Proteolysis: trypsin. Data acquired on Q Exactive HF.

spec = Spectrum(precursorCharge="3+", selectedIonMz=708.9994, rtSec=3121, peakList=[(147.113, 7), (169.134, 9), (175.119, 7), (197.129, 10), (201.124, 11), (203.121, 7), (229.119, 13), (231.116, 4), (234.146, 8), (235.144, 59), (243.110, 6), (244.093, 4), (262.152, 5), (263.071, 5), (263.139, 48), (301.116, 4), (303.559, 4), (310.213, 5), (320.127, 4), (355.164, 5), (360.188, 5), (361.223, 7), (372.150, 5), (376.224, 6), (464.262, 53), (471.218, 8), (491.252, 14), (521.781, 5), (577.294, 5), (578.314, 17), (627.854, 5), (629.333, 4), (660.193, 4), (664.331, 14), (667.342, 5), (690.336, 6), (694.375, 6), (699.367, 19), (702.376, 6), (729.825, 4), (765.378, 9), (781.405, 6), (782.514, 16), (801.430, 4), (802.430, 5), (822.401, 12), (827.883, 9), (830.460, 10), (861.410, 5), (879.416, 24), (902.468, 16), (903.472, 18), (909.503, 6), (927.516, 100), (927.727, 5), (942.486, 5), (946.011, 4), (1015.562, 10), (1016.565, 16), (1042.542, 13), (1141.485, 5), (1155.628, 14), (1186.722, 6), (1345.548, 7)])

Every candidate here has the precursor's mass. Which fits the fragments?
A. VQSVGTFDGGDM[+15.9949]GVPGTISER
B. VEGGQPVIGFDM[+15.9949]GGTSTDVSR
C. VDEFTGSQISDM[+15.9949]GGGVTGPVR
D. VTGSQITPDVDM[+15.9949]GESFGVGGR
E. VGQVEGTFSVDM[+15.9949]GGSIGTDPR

Option B, VEGGQPVIGFDM[+15.9949]GGTSTDVSR. Looking at matched b and y ions, we get 2 for A, 15 for B, 1 for C, 2 for D and 1 for E.

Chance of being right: 99%
Annotation:
y1: 175.119
y2: 262.152
y3: 361.223
y5: 577.294
y6: 664.331
y7: 765.378
y8: 822.401
y9: 879.416
y11: 1141.485
y13: 1345.548
y14²⁺: 729.825
y16²⁺: 827.883
b2: 229.119
b5: 471.218
b7: 667.342
y9-H2O: 861.410
a2: 201.124
int GGQ: 243.110
int EGG: 244.093
int PVI: 310.213
int GFD: 320.127
int EGGQ: 372.150
int PVIGFD: 629.333